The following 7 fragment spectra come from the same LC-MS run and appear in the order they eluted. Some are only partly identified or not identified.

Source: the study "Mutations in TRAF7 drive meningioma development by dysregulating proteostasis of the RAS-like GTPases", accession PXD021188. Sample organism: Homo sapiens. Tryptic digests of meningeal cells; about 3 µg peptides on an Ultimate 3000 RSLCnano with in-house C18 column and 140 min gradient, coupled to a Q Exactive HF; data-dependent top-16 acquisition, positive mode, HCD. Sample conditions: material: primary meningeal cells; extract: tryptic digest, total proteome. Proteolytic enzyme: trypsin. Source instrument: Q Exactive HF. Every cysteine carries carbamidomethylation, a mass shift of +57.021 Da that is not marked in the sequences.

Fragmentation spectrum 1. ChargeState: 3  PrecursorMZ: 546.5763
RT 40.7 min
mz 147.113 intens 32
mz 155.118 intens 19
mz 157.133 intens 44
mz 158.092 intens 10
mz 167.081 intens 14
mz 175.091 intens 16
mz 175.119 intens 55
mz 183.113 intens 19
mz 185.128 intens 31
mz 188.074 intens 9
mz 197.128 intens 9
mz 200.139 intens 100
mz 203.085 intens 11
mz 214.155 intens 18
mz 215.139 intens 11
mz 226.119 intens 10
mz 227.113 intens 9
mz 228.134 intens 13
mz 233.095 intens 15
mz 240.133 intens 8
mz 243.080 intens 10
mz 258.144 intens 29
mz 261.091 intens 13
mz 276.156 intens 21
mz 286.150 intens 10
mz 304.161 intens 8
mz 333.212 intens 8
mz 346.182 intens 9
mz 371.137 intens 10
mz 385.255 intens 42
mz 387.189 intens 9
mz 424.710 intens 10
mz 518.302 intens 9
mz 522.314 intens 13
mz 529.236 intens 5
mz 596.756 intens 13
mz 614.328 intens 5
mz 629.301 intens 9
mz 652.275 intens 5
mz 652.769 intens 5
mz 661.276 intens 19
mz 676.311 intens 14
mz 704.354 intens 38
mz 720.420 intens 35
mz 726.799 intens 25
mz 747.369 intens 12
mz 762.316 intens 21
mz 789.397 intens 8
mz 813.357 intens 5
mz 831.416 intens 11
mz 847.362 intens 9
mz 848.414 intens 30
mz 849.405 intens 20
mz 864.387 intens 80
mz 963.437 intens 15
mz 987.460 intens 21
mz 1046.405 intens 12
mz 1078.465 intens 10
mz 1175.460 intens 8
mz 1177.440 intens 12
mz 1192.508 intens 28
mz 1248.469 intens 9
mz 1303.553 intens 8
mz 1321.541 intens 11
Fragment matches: 157.133 -> a2+; 147.113 -> y1+; 185.128 -> b2+; 848.414 -> y7+; 258.144 -> y2-H2O+; 1192.508 -> y10+; 726.799 -> y12++; 762.316 -> y13++; 276.156 -> y2+; 661.276 -> y11++; 963.437 -> y8+; 596.756 -> y10++; 1321.541 -> y11+; 424.710 -> y7++; 1078.465 -> y9+; 387.189 -> y3-H2O+; 652.275 -> y11-H2O++; 652.769 -> y11-NH3++
Shortlist:
  IAMENDDGRTEEEK as its M+1 isotope (fairly high, 90%)

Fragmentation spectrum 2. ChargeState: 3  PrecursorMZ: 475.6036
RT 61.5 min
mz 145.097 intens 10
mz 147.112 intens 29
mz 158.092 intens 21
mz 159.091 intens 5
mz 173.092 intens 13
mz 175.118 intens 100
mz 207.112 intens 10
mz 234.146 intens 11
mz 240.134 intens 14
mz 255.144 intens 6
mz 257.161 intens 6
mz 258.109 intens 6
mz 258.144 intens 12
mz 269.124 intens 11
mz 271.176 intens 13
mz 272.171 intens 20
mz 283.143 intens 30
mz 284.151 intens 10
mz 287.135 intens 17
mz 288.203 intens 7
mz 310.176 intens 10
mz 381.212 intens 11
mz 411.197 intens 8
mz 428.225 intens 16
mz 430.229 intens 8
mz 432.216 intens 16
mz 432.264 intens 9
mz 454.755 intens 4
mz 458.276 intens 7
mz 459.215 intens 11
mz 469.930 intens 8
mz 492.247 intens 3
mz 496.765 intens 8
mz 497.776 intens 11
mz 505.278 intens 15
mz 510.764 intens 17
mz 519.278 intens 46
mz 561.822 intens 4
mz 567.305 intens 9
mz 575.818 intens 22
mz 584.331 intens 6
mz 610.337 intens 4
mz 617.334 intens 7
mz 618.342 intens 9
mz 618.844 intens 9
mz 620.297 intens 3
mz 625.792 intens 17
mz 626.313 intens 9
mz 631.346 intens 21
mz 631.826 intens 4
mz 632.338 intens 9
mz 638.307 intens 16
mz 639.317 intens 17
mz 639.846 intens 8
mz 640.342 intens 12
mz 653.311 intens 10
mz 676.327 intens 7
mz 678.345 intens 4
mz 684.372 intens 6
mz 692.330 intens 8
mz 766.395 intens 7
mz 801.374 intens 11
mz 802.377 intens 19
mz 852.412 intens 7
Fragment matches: no assignments
Shortlist: unidentified

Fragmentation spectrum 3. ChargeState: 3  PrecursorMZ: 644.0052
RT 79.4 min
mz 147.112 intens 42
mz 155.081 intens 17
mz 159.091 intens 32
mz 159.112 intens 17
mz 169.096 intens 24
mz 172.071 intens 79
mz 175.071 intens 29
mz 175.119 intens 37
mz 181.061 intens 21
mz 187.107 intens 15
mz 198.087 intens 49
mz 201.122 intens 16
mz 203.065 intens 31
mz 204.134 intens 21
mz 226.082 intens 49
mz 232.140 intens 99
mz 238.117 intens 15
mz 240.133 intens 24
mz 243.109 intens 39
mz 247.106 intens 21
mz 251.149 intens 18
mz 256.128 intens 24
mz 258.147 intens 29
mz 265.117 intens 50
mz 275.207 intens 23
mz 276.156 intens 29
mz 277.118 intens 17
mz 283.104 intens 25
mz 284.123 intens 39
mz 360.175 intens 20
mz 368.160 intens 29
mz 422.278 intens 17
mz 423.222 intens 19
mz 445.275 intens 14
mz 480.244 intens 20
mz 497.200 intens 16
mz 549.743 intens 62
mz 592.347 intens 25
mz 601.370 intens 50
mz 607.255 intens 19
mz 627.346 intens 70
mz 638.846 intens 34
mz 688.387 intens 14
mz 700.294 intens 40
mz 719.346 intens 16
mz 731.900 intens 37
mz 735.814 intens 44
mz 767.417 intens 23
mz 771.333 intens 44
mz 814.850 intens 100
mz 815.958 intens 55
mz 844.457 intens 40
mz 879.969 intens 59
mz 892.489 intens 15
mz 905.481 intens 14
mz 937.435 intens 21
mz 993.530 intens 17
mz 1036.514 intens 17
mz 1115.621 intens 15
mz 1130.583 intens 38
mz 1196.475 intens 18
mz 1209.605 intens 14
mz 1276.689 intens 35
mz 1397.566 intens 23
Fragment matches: no assignments
Shortlist: none found

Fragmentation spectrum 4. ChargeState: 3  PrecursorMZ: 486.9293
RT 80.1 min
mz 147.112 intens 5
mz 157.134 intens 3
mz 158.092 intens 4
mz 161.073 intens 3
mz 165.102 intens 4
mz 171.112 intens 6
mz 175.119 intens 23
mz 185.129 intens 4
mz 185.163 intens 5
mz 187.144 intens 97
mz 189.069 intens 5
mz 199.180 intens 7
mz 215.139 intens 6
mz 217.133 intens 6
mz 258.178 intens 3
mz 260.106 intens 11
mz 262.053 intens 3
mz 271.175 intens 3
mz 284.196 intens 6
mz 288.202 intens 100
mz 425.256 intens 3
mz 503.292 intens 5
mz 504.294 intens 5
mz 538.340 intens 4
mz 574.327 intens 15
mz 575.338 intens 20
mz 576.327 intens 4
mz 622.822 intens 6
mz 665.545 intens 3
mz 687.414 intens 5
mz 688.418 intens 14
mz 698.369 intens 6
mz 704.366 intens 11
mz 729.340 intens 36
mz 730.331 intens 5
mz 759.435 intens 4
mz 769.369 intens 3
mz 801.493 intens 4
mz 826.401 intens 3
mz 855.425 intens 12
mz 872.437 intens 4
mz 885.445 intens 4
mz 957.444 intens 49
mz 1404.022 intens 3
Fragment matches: 288.202 -> y2+; 729.340 -> b7+; 175.119 -> y1+; 574.327 -> y5+; 885.445 -> b8+; 158.092 -> y1-NH3+; 271.175 -> y2-NH3+
Shortlist:
  CARGQVGRGTQLR (low, 40%)
  TLGMAISERPDLR (very low, 10%)
  something else (low, 50%)

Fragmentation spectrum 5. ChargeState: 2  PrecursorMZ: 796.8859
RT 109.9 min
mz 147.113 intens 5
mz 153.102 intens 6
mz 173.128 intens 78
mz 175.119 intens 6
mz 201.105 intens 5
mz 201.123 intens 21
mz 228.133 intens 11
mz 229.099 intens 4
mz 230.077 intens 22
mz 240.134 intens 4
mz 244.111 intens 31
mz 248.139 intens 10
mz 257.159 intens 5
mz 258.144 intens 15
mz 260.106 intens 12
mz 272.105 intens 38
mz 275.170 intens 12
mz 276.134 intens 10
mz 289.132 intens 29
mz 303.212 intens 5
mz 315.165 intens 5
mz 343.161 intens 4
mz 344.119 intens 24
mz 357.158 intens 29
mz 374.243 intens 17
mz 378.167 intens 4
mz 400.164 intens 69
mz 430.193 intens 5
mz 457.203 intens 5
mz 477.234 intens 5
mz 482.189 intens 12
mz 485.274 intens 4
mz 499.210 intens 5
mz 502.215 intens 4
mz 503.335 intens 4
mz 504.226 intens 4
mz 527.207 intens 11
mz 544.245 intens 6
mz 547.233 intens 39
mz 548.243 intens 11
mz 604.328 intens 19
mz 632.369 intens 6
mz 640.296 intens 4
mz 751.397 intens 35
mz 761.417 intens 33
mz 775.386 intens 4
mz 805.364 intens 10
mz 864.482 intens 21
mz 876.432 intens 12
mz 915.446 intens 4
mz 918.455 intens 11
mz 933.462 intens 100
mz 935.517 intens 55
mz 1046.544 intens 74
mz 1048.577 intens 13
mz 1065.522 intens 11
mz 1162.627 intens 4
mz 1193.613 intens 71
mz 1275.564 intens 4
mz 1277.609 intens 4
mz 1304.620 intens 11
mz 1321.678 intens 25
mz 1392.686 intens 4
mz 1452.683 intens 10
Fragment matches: no assignments
Shortlist: none found

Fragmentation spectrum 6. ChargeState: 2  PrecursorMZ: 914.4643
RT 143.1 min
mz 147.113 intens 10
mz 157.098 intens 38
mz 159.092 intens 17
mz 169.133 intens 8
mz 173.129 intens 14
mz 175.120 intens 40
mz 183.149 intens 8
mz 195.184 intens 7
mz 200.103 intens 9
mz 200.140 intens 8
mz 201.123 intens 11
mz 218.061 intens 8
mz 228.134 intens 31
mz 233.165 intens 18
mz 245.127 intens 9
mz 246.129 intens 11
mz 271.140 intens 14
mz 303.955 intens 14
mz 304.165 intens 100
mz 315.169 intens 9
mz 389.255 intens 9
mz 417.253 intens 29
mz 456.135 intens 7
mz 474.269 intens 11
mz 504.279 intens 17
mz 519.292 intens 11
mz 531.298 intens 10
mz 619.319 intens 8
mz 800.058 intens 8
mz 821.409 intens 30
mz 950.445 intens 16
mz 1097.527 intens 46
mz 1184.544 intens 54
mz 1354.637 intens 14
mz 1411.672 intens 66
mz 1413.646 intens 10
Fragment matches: no assignments
Shortlist: no confident match

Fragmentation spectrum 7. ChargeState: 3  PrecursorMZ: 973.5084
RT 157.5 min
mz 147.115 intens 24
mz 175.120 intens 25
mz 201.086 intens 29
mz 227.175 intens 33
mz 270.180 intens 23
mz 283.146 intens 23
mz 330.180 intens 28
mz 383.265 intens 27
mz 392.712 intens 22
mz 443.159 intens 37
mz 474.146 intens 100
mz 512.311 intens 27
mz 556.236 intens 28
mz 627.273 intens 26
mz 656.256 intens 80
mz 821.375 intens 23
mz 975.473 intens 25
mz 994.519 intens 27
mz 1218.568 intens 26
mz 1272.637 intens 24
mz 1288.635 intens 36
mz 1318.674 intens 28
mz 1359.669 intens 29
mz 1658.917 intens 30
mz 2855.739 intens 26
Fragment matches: no assignments
Shortlist: no peptide assigned